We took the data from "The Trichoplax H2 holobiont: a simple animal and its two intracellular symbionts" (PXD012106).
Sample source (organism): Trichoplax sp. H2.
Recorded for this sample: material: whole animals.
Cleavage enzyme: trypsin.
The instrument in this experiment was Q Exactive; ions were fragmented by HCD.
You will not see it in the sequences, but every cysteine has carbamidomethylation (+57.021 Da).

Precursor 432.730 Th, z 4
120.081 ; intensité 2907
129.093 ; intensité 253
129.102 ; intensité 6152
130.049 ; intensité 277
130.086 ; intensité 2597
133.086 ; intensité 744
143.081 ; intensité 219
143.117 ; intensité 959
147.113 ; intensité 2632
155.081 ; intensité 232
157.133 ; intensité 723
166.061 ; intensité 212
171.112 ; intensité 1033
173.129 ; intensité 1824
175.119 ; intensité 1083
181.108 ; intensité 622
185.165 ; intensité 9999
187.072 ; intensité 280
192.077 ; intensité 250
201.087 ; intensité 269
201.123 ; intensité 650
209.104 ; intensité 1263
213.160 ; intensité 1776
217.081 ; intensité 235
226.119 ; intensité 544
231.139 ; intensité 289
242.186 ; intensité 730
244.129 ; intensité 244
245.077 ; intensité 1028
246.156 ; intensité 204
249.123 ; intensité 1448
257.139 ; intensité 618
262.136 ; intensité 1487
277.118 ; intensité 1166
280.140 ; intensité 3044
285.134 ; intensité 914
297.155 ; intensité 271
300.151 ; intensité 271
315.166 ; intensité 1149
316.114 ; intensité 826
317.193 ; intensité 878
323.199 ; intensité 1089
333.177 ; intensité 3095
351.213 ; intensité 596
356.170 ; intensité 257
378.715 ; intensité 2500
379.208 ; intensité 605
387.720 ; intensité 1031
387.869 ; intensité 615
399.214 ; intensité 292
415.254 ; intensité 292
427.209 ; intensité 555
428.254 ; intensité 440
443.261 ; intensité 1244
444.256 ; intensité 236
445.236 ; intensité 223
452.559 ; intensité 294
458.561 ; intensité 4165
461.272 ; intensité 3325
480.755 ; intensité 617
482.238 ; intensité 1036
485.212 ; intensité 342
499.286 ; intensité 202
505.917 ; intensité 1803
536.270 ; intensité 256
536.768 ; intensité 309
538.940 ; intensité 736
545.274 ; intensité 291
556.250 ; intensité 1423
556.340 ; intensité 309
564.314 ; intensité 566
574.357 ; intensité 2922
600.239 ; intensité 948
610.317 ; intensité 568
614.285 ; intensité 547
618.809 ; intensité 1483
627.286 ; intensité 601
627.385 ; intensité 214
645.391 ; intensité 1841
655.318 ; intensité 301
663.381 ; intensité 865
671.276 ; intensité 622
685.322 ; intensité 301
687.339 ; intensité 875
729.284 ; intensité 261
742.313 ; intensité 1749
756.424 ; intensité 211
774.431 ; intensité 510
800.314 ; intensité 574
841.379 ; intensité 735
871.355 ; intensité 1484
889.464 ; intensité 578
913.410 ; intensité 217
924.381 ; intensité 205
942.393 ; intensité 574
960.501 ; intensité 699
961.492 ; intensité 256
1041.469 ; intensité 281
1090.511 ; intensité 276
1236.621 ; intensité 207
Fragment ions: 185.165 a_2; 129.102 y_1-H2O; 458.561 y_12+++; 461.272 y_4; 333.177 y_3; 280.140 AAH internal; 574.357 y_5; 120.081 immonium F; 147.113 y_1; 130.086 y_1-NH3; 378.715 y_7-H2O++; 645.391 y_6; 505.917 y_14+++; 213.160 b_2; 262.136 y_2; 618.809 y_11++; 249.123 FE-CO internal; 209.104 AH internal; 443.261 y_4-H2O; 277.118 FE internal; 315.166 y_3-H2O; 323.199 y_6++; 482.238 y_13+++; 171.112 VA internal; 387.720 y_7++; 245.077 DE internal; 143.117 VA-CO internal; 285.134 HF internal; 687.339 y_12++; 316.114 EAD internal; 538.940 y_15+++; 242.186 IK internal; 960.501 y_9; 181.108 AH-CO internal; 257.139 HF-CO internal; 480.755 y_9++; 379.208 y_7-NH3++; 889.464 y_8; 427.209 AAHF internal; 774.431 y_7; 485.212 AHFE internal; 556.340 y_5-H2O; 536.768 y_10-NH3++; 545.274 y_10++; 231.139 y_4++; 187.072 AD internal; 297.155 y_8+++; 201.087 EA internal; 356.170 AHF internal; 536.270 y_10-H2O++; 244.129 y_2-H2O; 217.081 DE-CO internal; 445.236 y_8++; 143.081 AA internal; 627.385 y_6-H2O; 756.424 y_7-H2O; 1236.621 y_11
Plausible peptides:
* LVAAHFEADEAIKADK (0.99)
Modifications: none | Backbone bonds with an ion: 15 of 15 | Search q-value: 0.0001 | From protein: Uncharacterized protein (TRIADDRAFT_63110, B3RW74) | Location: 104-119 | Neutral mass: 1726.891 Da